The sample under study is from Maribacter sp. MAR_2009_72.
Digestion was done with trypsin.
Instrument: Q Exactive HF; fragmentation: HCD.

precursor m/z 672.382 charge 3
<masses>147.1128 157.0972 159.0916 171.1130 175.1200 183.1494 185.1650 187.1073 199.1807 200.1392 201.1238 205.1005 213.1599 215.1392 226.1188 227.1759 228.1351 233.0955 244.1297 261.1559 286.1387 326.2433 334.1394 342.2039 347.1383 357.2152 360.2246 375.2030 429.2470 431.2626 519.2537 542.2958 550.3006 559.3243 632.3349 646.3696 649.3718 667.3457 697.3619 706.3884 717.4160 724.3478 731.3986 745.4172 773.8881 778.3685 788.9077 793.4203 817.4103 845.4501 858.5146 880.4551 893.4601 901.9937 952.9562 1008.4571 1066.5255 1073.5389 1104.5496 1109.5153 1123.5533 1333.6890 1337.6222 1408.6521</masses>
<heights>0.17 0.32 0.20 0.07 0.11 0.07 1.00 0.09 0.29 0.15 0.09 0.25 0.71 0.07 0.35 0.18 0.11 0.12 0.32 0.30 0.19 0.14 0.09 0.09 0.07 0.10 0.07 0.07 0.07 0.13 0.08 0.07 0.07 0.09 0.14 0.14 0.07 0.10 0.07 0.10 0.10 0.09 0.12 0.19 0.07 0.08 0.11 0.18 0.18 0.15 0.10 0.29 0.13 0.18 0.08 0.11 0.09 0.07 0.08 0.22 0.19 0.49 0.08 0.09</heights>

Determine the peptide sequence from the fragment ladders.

Precursor: m/z 672.382; charge: 3+; neutral mass: 2014.124 Da.

y series read C-terminus first; origin at water plus a proton (19.018):
y1 147.1128: +128.0950 = K
y2 261.1559: +114.0431 = N
y3 360.2246: +99.0687 = V
y4 431.2626: +71.0380 = A
y5 559.3243: +128.0617 = Q
y6 706.3884: +147.0641 = F
y7 793.4203: +87.0319 = S
y8 880.4551: +87.0348 = S
y9 1066.5255: +186.0704 = W
y10 1123.5533: +57.0278 = G
y12 1333.6890: +210.1357 = a gap that fits L/I + P (order open)
Difference between MH+ and the last y ion: 681.44 = an unread stretch

Reading the b ions from the N-terminus, with a proton (1.007) as the start:
b2 213.1599: +212.1526 = a gap that fits L/I + V (order open)
b3 326.2433: +113.0834 = L/I

b 326.2433 plus y 1333.6890 differs from the neutral mass plus two protons by 356.21 = an unread stretch

Sequence with mass gaps: (212.1526 Da)L(356.21 Da)(210.1357 Da)GWSSFQAVNK. L is written for L/I.

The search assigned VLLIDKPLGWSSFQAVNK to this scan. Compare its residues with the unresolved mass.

Gap 212.1526 -> VL (212.152)
Gap 356.21 -> IDK (356.206)
Gap 210.1357 -> PL (210.137)
Whole peptide: calculated 2014.125 Da, measured 2014.124.

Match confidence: confident
Assignments:
* 147.11 = y1
* 261.16 = y2
* 360.22 = y3
* 431.26 = y4
* 559.32 = y5
* 706.39 = y6
* 793.42 = y7
* 880.46 = y8
* 1066.53 = y9
* 1123.55 = y10
* 1333.69 = y12
* 667.35 = y12++
* 731.40 = y13++
* 788.91 = y14++
* 845.45 = y15++
* 901.99 = y16++
* 213.16 = b2
* 326.24 = b3
* 244.13 = y2-NH3
* 542.30 = y5-NH3
* 646.37 = b12-H2O++
* 185.17 = a2
* 171.11 = internal LG
* 199.18 = internal LL-CO
* 227.18 = internal LL
* 342.20 = internal LID
* 357.22 = internal IDK
* 159.09 = imm(W)